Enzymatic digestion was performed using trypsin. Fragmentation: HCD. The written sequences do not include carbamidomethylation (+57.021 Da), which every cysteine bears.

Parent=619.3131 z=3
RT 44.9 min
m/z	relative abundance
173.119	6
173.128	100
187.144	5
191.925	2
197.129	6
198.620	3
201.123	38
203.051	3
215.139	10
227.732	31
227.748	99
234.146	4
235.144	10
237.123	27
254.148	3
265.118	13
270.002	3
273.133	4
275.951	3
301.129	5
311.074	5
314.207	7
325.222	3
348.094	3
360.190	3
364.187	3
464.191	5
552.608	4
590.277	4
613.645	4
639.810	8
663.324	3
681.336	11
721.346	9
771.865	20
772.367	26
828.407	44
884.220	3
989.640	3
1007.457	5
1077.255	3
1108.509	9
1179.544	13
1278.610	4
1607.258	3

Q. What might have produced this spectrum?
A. SIITYVATYYHYFSK
Match confidence: very high, 99%

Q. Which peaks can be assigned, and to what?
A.
  173.128 a2+
  828.407 y13++
  201.123 b2+
  237.123 TY-CO internal
  772.367 y12++ isotope
  771.865 y12++
  265.118 TY internal
  1179.544 y9+
  681.336 y5+
  215.139 IT internal
  1108.509 y8+
  721.346 y11++
  639.810 y10++
  314.207 b3+
  197.129 IT-H2O internal
  464.191 YYH internal
  187.144 IT-CO internal
  1007.457 y7+
  301.129 YH internal
  1278.610 y10+
  590.277 y9++
  552.608 y13+++
  273.133 YH-CO internal
  234.146 y2+
  364.187 y3-NH3+
  663.324 y5-H2O+